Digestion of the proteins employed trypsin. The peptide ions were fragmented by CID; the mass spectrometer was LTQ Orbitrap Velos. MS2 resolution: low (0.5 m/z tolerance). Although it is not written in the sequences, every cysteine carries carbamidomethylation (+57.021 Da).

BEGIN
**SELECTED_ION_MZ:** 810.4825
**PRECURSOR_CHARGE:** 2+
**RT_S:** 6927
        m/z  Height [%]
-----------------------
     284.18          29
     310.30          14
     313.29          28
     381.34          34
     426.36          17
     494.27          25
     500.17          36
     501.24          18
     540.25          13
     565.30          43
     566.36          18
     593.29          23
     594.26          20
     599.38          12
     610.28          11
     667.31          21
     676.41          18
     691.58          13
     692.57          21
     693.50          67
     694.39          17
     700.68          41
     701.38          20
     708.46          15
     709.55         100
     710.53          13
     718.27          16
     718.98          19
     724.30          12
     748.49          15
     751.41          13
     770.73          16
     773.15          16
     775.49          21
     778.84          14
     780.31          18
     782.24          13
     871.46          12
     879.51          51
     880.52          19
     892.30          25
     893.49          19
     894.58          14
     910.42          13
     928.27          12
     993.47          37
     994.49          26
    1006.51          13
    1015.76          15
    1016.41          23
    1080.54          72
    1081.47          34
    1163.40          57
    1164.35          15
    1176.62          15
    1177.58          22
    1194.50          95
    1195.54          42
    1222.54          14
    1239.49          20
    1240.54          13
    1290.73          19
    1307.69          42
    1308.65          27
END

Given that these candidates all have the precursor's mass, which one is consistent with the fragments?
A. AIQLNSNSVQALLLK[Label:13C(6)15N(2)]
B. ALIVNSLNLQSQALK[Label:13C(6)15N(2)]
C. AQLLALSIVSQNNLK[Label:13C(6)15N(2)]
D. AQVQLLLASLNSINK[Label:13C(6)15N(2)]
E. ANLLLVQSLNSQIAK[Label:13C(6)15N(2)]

Choice A, AIQLNSNSVQALLLK[Label:13C(6)15N(2)]. Matched b and y ions per candidate: 14 for A, 1 for B, 6 for C, 3 for D and 1 for E.

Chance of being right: 99%
Peak labels: 1194.50 is y11; 1080.54 is y10; 693.50 is y6; 879.51 is y8; 565.30 is y5; 1195.54 is y11 iso1; 1307.69 is y12; 993.47 is y9; 1081.47 is y10 iso1; 381.34 is y3; 1308.65 is y12 iso1; 994.49 is y9 iso1; 494.27 is y4; 1177.58 is y11-NH3; 1239.49 is b12; 880.52 is y8 iso1; 566.36 is y5 iso1; 694.39 is y6 iso1; 1176.62 is y11-H2O; 1222.54 is b12-NH3; 910.42 is b9-NH3; 1240.54 is b12 iso1; 540.25 is b5; 724.30 is b7-NH3; 610.28 is b6-NH3